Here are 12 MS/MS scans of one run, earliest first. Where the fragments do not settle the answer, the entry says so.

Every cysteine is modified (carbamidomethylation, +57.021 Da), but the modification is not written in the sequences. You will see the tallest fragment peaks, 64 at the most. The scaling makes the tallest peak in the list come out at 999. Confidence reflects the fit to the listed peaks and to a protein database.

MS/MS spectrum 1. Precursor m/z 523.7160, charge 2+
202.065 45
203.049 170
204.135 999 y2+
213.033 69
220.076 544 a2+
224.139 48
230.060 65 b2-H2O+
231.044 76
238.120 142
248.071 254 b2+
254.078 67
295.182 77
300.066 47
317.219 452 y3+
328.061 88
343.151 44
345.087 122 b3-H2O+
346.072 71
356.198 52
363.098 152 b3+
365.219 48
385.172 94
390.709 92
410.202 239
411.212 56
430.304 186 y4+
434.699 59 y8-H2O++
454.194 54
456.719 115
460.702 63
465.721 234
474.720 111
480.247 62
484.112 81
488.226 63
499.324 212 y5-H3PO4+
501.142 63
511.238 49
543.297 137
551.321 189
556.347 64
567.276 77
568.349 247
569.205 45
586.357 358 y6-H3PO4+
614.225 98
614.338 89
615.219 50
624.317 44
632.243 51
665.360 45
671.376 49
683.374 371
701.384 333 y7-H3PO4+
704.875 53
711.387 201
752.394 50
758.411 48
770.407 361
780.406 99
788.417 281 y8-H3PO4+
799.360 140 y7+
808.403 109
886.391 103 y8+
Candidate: CSDSS(+79.97)LLGK (probable, 95%); CSDS(+79.97)SLLGK (outside chance, 5%)

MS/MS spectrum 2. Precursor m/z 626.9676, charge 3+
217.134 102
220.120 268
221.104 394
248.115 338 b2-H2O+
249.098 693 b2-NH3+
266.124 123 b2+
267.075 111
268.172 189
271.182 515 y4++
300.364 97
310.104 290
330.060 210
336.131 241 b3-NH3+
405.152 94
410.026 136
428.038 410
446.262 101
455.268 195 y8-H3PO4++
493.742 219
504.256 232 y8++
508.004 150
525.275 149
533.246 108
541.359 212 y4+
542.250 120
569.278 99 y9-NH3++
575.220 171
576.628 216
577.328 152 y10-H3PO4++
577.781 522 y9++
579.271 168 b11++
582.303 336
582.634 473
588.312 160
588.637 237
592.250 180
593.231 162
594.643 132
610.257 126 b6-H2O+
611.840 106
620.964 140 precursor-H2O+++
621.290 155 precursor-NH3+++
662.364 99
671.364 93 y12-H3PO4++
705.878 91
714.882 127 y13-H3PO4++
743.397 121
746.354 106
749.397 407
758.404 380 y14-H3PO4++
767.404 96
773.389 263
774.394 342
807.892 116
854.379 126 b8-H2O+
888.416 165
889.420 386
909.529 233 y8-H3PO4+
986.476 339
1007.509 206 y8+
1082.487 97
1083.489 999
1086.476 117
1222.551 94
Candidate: QHSSTSPFPTST(+79.97)PLRR (favoured, 70%); QHSSTSPFPTS(+79.97)TPLRR (outside chance, 20%); QHSSTSPFPT(+79.97)STPLRR (outside chance, 10%)

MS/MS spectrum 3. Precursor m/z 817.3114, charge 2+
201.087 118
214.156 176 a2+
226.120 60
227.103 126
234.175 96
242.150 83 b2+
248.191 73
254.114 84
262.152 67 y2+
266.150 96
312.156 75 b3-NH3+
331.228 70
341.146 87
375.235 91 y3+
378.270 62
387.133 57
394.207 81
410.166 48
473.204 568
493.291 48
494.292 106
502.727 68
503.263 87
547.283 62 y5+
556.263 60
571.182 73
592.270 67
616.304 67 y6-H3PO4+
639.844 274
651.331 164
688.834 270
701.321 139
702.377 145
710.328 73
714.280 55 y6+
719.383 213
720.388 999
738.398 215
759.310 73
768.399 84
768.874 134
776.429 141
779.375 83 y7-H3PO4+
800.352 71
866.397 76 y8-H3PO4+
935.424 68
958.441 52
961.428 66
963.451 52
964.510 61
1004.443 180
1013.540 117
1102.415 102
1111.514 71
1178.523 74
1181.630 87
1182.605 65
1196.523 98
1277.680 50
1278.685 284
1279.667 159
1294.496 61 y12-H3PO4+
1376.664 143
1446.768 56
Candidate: QLSS(+79.97)SSSYS(+79.97)GDISR (outside chance, 30%); QLSSS(+79.97)SSYS(+79.97)GDISR (outside chance, 30%); QLSSSS(+79.97)SYS(+79.97)GDISR (outside chance, 25%); anything else (outside chance, 15%)

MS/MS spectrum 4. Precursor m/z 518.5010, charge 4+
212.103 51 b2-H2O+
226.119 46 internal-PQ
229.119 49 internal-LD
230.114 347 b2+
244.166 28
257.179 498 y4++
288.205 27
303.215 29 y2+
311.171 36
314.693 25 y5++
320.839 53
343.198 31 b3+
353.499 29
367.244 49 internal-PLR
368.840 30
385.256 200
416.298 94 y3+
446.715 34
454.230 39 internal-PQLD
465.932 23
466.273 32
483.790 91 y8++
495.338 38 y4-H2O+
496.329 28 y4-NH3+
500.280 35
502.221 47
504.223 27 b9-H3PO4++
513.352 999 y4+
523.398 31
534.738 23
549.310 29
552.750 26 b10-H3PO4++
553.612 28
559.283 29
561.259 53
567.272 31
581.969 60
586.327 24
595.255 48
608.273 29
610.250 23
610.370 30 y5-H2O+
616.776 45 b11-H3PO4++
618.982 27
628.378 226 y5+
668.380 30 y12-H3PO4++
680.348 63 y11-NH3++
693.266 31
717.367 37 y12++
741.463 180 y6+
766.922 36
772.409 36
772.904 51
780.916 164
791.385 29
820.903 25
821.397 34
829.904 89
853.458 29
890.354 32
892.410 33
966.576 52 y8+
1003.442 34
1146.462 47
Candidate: TQLS(+79.97)QGRSS(+79.97)PQLDPLRK (favoured, 80%); TQLS(+79.97)QGRS(+79.97)SPQLDPLRK (outside chance, 15%)

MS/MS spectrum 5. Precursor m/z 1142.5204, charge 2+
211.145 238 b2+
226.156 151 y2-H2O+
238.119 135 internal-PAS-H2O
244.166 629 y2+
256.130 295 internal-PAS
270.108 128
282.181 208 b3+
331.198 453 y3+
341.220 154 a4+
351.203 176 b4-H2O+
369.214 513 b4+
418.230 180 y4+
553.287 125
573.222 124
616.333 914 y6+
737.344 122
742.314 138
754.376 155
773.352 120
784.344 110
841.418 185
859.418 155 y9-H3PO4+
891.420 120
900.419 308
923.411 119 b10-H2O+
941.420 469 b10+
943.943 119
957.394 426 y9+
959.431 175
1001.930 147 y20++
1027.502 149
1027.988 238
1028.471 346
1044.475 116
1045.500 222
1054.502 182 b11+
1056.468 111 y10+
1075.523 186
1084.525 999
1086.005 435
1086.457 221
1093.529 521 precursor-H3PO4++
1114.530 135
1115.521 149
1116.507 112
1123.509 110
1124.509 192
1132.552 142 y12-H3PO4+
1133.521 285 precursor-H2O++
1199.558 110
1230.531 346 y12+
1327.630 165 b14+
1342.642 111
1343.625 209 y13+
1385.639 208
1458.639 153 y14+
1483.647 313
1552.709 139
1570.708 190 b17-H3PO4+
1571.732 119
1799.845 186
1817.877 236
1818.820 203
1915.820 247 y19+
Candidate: LPASPSGSEDLSSVSSS(+79.97)PTSSPK (probable, 90%); LPASPSGSEDLSSVSS(+79.97)SPTSSPK (outside chance, 5%)

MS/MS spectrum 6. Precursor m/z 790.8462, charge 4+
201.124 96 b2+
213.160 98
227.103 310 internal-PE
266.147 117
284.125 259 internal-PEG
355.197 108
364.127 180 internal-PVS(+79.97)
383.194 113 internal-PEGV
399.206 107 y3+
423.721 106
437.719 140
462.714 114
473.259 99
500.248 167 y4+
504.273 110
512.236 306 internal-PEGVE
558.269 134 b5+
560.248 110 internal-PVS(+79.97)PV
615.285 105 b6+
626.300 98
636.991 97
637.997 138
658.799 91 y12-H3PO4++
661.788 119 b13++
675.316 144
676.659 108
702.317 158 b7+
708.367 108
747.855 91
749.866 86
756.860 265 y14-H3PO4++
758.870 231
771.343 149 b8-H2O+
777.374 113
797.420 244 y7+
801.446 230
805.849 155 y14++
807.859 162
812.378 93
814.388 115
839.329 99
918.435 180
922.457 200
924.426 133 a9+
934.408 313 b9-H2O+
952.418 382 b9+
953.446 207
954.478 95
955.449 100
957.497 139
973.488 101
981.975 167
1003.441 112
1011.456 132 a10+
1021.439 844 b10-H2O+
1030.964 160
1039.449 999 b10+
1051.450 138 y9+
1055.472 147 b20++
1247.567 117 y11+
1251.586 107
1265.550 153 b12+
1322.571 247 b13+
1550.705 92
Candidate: SLGYHGSSYSPEGVEPVS(+79.97)PVSS(+79.97)PSLTHDK (favoured, 75%); SLGYHGSSYSPEGVEPVS(+79.97)PVS(+79.97)SPSLTHDK (outside chance, 20%)

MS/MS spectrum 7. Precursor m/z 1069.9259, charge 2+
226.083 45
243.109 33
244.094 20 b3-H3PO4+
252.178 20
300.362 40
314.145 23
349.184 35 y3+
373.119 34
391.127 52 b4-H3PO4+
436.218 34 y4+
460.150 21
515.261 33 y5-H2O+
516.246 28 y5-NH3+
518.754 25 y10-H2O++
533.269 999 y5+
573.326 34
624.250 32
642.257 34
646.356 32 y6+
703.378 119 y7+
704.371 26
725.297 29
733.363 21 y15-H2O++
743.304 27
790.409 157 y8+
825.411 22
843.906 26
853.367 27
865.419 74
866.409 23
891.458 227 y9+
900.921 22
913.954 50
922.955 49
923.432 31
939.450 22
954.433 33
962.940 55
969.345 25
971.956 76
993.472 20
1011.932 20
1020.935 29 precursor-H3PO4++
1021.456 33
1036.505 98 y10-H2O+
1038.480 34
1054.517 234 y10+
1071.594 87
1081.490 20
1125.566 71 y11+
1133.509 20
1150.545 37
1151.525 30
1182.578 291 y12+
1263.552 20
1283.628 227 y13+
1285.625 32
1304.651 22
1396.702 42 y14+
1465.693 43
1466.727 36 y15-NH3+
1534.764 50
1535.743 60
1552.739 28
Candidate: SSS(+79.97)M(+15.99)S(+79.97)SLTGAYTSGIPSSSR (outside chance, 20%); SSS(+79.97)M(+15.99)SS(+79.97)LTGAYTSGIPSSSR (outside chance, 20%); SS(+79.97)SM(+15.99)S(+79.97)SLTGAYTSGIPSSSR (outside chance, 15%); SS(+79.97)SM(+15.99)SS(+79.97)LTGAYTSGIPSSSR (outside chance, 15%); anything else (outside chance, 30%)

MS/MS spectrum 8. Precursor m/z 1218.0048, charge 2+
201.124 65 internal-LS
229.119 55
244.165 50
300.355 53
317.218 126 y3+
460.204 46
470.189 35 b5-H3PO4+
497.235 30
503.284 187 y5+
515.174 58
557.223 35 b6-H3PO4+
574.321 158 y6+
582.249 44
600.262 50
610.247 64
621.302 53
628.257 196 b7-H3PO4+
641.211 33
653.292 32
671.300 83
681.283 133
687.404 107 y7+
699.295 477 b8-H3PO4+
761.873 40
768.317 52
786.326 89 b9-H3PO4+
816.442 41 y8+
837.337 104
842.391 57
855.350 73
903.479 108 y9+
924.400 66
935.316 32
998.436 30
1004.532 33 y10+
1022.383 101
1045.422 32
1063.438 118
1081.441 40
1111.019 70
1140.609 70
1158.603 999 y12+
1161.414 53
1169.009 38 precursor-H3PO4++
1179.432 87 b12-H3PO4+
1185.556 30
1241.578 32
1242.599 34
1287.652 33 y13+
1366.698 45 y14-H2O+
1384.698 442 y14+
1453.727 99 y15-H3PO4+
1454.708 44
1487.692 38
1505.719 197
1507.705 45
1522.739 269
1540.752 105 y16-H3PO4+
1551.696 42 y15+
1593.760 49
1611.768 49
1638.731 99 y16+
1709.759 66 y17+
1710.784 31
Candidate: S(+79.97)DDGLSAASS(+79.97)PEPGTSELAGEGLK (probable, 85%); SDDGLS(+79.97)AASS(+79.97)PEPGTSELAGEGLK (outside chance, 10%)

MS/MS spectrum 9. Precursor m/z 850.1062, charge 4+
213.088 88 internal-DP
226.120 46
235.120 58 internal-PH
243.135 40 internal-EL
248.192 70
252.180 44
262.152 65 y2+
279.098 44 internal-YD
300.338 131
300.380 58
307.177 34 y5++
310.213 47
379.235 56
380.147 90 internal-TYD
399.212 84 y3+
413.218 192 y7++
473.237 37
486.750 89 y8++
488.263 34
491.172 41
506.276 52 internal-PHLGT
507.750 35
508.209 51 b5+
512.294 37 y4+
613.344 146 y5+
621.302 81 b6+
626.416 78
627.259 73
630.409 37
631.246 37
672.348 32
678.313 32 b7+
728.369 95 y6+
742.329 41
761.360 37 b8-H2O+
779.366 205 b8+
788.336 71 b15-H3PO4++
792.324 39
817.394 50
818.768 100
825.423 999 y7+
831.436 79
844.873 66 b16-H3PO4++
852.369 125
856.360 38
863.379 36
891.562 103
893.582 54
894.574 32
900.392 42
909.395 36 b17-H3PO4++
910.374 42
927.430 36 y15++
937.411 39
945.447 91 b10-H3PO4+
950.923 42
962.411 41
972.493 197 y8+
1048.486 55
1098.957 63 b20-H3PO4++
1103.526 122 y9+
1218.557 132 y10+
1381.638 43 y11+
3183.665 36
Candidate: ASDPHLGTPS(+79.97)PEDCELETYDMFPDTIHSR (secure, 98%)

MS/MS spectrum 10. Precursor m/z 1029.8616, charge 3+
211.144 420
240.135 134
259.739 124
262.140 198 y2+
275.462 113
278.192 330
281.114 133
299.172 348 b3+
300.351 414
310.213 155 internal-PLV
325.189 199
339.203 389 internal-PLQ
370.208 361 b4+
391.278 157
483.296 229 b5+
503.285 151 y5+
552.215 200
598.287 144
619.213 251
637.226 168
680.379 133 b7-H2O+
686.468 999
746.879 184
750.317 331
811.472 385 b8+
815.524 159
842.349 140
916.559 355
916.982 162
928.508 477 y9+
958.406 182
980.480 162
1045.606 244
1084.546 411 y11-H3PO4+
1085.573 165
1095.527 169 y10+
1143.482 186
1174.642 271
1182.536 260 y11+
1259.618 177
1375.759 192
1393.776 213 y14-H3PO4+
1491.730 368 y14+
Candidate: NAIAITNISSSDAPLQPLVSS(+79.97)PSLQAAVDK (favoured, 80%); NAIAITNISSSDAPLQPLVS(+79.97)SPSLQAAVDK (outside chance, 10%)

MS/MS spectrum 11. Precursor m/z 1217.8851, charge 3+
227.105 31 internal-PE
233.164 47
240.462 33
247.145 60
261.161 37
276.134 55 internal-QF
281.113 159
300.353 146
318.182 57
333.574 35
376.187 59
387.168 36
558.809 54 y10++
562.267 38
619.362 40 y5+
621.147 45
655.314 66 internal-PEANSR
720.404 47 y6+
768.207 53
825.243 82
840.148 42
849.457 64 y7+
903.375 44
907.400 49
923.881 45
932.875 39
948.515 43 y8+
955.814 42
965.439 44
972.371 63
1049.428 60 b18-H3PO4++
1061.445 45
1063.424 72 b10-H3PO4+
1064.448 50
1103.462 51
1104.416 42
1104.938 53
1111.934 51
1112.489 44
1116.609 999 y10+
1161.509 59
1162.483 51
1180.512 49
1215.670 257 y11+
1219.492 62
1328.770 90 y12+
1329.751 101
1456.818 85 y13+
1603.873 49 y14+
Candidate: T(+79.97)PEANSRASS(+79.97)PCPEFEQFQIVPAVETPYLAR (uncertain, 40%); TPEANS(+79.97)RASS(+79.97)PCPEFEQFQIVPAVETPYLAR (outside chance, 15%); TPEANSRAS(+79.97)S(+79.97)PCPEFEQFQIVPAVETPYLAR (outside chance, 10%); T(+79.97)PEANSRAS(+79.97)SPCPEFEQFQIVPAVETPYLAR (outside chance, 10%); anything else (outside chance, 25%)

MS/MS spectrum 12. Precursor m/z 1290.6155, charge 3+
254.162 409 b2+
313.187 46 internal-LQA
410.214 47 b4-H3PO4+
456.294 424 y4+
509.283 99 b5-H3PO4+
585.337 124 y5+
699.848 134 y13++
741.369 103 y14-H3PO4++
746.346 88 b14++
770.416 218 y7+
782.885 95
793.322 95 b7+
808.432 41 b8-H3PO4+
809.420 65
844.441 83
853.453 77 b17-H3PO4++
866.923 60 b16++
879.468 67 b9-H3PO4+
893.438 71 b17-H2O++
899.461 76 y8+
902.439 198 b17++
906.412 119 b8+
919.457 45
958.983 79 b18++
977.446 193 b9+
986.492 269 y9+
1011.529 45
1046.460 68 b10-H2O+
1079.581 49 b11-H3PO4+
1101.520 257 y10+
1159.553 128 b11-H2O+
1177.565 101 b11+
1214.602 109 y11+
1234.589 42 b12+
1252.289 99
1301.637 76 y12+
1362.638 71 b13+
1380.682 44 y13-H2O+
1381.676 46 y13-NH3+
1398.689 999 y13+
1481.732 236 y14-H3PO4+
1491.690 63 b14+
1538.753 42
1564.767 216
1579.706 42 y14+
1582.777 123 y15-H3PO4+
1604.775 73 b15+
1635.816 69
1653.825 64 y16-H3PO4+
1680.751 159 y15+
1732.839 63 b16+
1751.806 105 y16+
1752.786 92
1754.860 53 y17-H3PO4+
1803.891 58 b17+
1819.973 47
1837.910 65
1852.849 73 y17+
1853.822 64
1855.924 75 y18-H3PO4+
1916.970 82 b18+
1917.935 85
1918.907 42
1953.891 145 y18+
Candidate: RPSS(+79.97)VGELASLGQELQAITTATT(+79.97)PSLDSEGQEPALR (uncertain, 55%); RPS(+79.97)SVGELASLGQELQAITTATT(+79.97)PSLDSEGQEPALR (uncertain, 45%)

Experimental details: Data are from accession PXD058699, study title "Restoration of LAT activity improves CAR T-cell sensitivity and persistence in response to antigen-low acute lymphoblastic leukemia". Derived from Homo sapiens. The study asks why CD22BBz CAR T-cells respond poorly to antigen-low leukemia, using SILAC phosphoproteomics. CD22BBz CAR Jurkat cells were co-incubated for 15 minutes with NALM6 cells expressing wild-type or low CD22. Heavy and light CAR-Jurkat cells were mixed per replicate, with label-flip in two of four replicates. SDS/TCEP lysis, SP3 digestion with Lys-C/trypsin, TiO2 then Fe-NTA phosphopeptide enrichment, high-pH C18 fractionation into 12 concatenated fractions; SILAC (light/medium/heavy) analysed on Q Exactive HF-X. Recorded for this sample: strain: Jurkat (CD22BBz CAR clone) co-incubated with NALM6; material: cells; time: 15 min co-incubation; extract: phosphopeptides (TiO2 and Fe-NTA enrichment); fraction: high pH fraction 6. Digestion protease: trypsin. Acquisition: HCD on Q Exactive HF-X.